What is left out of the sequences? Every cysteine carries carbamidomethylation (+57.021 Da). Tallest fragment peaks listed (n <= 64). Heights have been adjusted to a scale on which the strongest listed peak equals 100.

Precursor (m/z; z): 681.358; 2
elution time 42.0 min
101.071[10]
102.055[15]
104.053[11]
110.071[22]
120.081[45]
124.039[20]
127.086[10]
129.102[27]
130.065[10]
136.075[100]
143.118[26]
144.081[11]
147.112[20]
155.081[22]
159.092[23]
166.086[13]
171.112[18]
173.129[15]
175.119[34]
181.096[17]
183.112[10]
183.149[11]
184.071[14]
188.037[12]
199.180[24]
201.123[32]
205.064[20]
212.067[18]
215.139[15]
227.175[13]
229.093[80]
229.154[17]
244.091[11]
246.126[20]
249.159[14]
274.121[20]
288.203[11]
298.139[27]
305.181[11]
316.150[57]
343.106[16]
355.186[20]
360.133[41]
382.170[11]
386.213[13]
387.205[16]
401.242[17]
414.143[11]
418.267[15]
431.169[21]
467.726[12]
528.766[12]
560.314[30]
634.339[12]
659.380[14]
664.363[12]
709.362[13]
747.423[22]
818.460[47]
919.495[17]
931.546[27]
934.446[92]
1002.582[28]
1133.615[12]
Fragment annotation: 104.05 immonium M, 129.10 y1-H2O, 147.11 y1, 212.07 b2-NH3, 229.09 b2, 305.18 y3, 343.11 b3-NH3, 360.13 b3, 387.21 internal MAIA, 401.24 y4-NH3, 414.14 b4-NH3, 418.27 y4, 431.17 b4, 634.34 y6, 747.42 y7, 818.46 y8, 931.55 y9, 1002.58 y10, 1133.62 y11
Interpretation: NNMAIALTDLGTK, high, 99%
Modified residues: none
Elemental formula: C57H100N16O20S
Share of listed intensity explained: 31%
Cleavages seen: 9 of 12
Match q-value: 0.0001
Neutral mass: 1360.701 Da
Residues whose order the peaks leave open: T8-D9, G11-T12

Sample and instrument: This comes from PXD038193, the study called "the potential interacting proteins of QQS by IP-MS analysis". Derived from Arabidopsis thaliana. Digestion: trypsin. The fragmentation method was HCD, and the measurements were made on LTQ.